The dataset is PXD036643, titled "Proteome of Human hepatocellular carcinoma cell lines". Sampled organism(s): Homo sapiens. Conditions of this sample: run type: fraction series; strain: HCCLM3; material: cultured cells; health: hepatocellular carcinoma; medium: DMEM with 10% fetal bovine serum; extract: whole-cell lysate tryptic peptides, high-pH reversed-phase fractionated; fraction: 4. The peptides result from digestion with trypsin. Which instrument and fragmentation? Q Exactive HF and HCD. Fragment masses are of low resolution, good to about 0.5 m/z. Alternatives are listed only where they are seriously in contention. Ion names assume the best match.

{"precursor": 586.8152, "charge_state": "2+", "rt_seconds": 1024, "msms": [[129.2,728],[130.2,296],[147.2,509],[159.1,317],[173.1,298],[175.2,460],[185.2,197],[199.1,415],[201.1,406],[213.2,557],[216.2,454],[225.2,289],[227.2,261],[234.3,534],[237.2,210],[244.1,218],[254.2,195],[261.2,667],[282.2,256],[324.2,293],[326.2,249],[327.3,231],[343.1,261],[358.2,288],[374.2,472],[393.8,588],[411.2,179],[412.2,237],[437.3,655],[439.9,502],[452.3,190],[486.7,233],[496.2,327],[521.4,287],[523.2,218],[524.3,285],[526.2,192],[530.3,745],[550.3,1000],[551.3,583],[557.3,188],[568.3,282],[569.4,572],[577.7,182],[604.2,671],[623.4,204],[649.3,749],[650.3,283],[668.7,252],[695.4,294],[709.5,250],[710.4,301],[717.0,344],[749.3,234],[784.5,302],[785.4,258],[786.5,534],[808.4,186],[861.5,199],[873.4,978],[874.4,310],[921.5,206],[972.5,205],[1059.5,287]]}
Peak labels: 147.2 -> y1 +K, 234.3 -> y2 +S, 550.3 -> y6, 649.3 -> y7 +V, 786.5 -> y8 +H, 393.8 -> y8^2, 873.4 -> y9 +S, 437.3 -> y9^2, 972.5 -> y10 +V, 486.7 -> y10^2, 1059.5 -> y11 +S, 530.3 -> y11^2, 201.1 -> b2 +IS, 524.3 -> b5 +VSH, 623.4 -> b6 +V, 129.2 -> y1-H2O, 282.2 -> b3-H2O, 749.3 -> b8-H2O, 921.5 -> b10-H2O, 173.1 -> a2, 650.3 -> y7+i, 874.4 -> y9+i
Best match: ISVSHVGSTASK
Confidence: 99%
Modifications: none
Formula: C49H85N15O18
Monoisotopic mass: 1171.6197 Da
Error: -3.3 ppm
Precursor neutral mass: 1171.616 Da
Order not fixed by the main ion series: G7-A10